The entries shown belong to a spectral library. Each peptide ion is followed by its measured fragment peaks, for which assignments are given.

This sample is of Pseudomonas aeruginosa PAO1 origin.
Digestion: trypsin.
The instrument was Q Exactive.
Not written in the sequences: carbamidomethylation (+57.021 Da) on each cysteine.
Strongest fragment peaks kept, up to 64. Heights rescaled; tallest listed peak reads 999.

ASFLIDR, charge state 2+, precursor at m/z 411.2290
155.082	100	?
159.076	118	b2
173.092	128	?
173.128	136	?
175.119	805	y1
183.113	111	?
193.097	111	?
201.086	194	?
201.124	107	?
207.112	151	?
218.150	477	?
227.175	93	?
229.120	103	?
233.164	127	?
237.123	148	?
244.165	432	?
251.104	112	?
256.176	136	?
288.133	91	b3-H2O
290.144	116	y2
329.181	145	?
330.129	105	?
385.220	592	y3-H2O
403.230	599	y3
418.228	193	?
428.260	96	?
456.257	445	?
481.553	113	?
516.314	609	y4
529.262	152	?
547.270	485	?
557.305	375	?
579.333	127	?
585.298	999	?
663.379	362	y5
Confidence: almost certain

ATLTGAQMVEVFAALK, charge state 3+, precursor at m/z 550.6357
155.081	59	b2-H2O
157.133	48	?
159.076	66	TG internal
159.090	89	?
173.092	308	b2
175.118	111	?
183.113	53	?
187.107	43	?
187.143	172	TL-CO internal
197.129	46	TL-H2O internal
200.103	98	AQ internal
201.087	64	?
201.123	194	VE-CO internal
203.120	67	?
215.138	194	TL internal
219.112	185	FA internal
226.118	50	?
229.117	276	VE internal
230.113	79	TGA internal
243.133	45	?
247.143	90	VF internal
257.123	199	GAQ internal
260.197	330	y2
268.165	320	b3-H2O
271.138	52	?
290.149	272	FAA internal
318.180	61	VFA internal
322.176	75	?
331.233	281	y3
358.172	267	TGAQ internal
376.186	60	EVF internal
387.227	57	b4
402.270	394	y4
426.233	79	b5-H2O
429.210	100	?
447.221	188	EVFA internal
471.254	64	?
497.269	340	b6-H2O
515.282	166	b6
518.258	256	?
564.317	83	?
607.312	61	?
625.329	82	b7-H2O
643.333	260	b7
648.408	448	y6
750.398	175	?
759.438	74	y7-H2O
774.386	164	b8
777.449	999	y7
851.447	63	?
876.522	399	y8
877.512	199	?
1007.554	202	y9
1008.535	81	?
Confidence: almost certain